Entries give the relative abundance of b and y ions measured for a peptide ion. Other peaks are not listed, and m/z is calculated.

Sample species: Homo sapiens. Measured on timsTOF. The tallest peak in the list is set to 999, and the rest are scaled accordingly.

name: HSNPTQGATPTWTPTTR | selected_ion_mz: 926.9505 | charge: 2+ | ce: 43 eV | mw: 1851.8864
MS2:
339.141/999 = b3
474.267/980 = y4
862.442/622 = y7
894.406/170 = b9
1188.601/565 = y11
1379.634/490 = b13
1514.760/942 = y14
$$$$

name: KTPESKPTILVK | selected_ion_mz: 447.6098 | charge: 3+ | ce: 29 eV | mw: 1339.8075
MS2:
230.150/320 = b2
246.181/95 = y2
327.203/329 = b3
335.729/468 = y6^2
359.265/333 = y3
399.776/378 = y7^2
435.240/261 = b8^2
456.245/320 = b4
472.349/234 = y4
507.813/257 = y9^2
543.277/279 = b5
556.340/490 = y10^2
573.397/230 = y5
606.864/625 = y11^2
670.450/999 = y6
671.372/292 = b6
798.545/329 = y7
885.577/410 = y8
1014.619/310 = y9
$$$$

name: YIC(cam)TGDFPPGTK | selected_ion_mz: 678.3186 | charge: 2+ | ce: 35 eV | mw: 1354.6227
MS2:
402.235/662 = y4
437.185/890 = b3
499.287/999 = y5
646.356/652 = y6
818.404/673 = y8
919.452/847 = y9
1079.483/640 = y10
$$$$

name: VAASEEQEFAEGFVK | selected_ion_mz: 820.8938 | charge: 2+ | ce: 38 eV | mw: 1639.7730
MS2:
242.150/999 = b3
329.182/749 = b4
450.271/612 = y4
458.225/662 = b5
579.314/799 = y5
587.267/849 = b6
650.351/475 = y6
715.326/500 = b7
797.419/699 = y7
844.368/824 = b8
926.462/575 = y8
991.437/949 = b9
1054.520/899 = y9
1183.563/475 = y10
1312.606/612 = y11
1399.638/712 = y12
$$$$

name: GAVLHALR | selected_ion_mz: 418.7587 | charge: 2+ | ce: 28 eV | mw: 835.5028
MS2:
288.203/254 = y2
359.240/429 = y3
478.277/220 = b5
496.299/661 = y4
609.383/999 = y5
708.452/38 = y6
779.489/53 = y7
$$$$

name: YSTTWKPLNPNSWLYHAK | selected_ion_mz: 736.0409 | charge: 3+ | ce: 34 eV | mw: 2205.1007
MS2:
251.103/683 = b2
352.150/604 = b3
355.209/554 = y3
453.198/639 = b4
518.272/776 = y4
558.285/999 = y9^2
594.806/474 = b10^2
631.356/331 = y5
639.277/539 = b5
720.375/554 = y12^2
767.372/65 = b6
817.436/151 = y6
877.462/532 = y14^2
904.468/223 = y7
927.986/331 = y15^2
978.510/302 = y16^2
994.986/374 = b16^2
1022.026/560 = y17^2
1030.505/417 = b17^2
1091.552/172 = b9
1115.563/338 = y9
1229.606/481 = y10
$$$$

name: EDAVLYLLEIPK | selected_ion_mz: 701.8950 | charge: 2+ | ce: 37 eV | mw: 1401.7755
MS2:
244.166/908 = y2
245.077/530 = b2
316.114/257 = b3
357.250/363 = y3
415.182/575 = b4
486.292/575 = y4
528.266/288 = b5
599.376/923 = y5
712.460/431 = y6
804.414/825 = b7
875.524/659 = y7
988.608/999 = y8
1087.676/174 = y9
1158.713/454 = y10
$$$$

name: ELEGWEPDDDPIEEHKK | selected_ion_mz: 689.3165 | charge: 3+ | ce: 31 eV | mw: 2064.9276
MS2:
243.134/199 = b2
412.267/107 = y3
429.198/251 = b4
440.748/206 = y7^2
498.261/268 = y8^2
555.775/138 = y9^2
613.288/159 = y10^2
615.277/223 = b5
661.815/332 = y11^2
670.352/133 = y5
726.336/335 = y12^2
744.320/133 = b6
819.376/150 = y13^2
847.886/183 = y14^2
880.489/95 = y7
912.408/999 = y15^2
956.400/62 = b8
995.516/164 = y8
1322.622/154 = y11
$$$$

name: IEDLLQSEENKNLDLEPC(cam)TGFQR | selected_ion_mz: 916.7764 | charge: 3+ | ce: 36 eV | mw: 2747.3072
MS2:
433.203/525 = y7^2
471.245/169 = b4
497.724/305 = y8^2
507.267/216 = y4
584.329/131 = b5
608.315/102 = y5
707.346/377 = b12^2
712.388/300 = b6
763.888/309 = b13^2
768.346/93 = y6
799.420/267 = b7
821.402/351 = b14^2
846.412/216 = y14^2
865.398/559 = y7
877.944/999 = b15^2
928.462/406 = b8
942.465/330 = b16^2
994.441/550 = y8
1018.971/102 = y17^2
1083.000/224 = y18^2
1139.542/567 = y19^2
1222.552/224 = y10
$$$$